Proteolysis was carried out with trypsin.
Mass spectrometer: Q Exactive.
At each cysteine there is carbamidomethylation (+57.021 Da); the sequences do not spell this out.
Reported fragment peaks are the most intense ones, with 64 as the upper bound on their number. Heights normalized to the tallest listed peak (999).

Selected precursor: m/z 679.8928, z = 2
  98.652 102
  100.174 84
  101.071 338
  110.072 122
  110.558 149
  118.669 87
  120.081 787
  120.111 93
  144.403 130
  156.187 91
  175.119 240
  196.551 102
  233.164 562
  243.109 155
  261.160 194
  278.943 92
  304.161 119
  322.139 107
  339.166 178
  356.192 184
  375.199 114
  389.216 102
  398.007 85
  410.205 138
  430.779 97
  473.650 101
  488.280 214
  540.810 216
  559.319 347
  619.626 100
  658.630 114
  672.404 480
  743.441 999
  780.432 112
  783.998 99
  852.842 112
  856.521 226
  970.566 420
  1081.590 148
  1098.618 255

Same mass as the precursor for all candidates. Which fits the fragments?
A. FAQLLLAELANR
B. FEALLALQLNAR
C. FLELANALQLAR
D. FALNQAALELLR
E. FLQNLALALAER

FLQNLALALAER, option E. Looking at matched b and y ions, we get 1 for A, 1 for B, 3 for C, 1 for D and 12 for E.

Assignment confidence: firm
Peak identities:
m/z 175.119: y1+
m/z 304.161: y2+
m/z 375.199: y3+
m/z 488.280: y4+
m/z 559.319: y5+
m/z 672.404: y6+
m/z 743.441: y7+
m/z 856.521: y8+
m/z 970.566: y9+
m/z 1098.618: y10+
m/z 261.160: b2+
m/z 389.216: b3+
m/z 1081.590: y10-NH3+
m/z 540.810: y10-H2O++
m/z 233.164: a2+
m/z 243.109: int. QN
m/z 356.192: int. LQN
m/z 101.071: immonium Q
m/z 120.081: immonium F